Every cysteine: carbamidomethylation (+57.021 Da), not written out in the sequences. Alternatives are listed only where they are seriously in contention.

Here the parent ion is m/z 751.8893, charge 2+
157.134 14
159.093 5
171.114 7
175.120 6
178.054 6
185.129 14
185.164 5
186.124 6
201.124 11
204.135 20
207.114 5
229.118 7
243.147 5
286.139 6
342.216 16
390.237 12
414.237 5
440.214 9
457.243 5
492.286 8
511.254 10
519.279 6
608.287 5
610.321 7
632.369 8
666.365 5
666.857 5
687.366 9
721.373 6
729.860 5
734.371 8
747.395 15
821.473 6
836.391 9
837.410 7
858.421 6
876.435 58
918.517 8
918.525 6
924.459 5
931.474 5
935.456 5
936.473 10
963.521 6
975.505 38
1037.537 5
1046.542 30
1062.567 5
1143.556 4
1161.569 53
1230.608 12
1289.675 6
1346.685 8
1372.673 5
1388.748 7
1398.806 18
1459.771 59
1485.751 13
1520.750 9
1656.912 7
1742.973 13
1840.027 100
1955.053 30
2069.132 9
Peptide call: LGK(+43.01)DAVEDLESVGK
Confidence: 90%
Other contenders: nothing close
Mods: carbamylation on K3 | Formula: C63H107N17O25 | Theoretical neutral mass: 1501.7624 Da | Error: +1.1 ppm | Intensity explained: 39% | Protein: Dermcidin (DCD, P81605) | Observed mass: 1501.764 Da | Order not shown by the fragments: L1-G2, S11-V12, G13-K14
Ion assignments: {"b2": 171.114, "y2-18": 186.124, "y2": 204.135, "int(DAV)": 286.139, "b3": 342.216, "y4": 390.237, "b4-17": 440.214, "b4": 457.243, "b5-17": 511.254, "y5": 519.279, "b6-17": 610.321, "y6": 632.369, "y7": 747.395, "y8-18": 858.421, "y8": 876.435, "y9": 975.505, "y10": 1046.542, "y11-18": 1143.556, "y11": 1161.569, "y13-17": 1372.673}

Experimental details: Organism of origin: Homo sapiens. The proteins had been digested by trypsin. The data come from Orbitrap Exploris 480. The peak lists were processed by MaxQuant, which moves fragments of known charge to their 1+ m/z.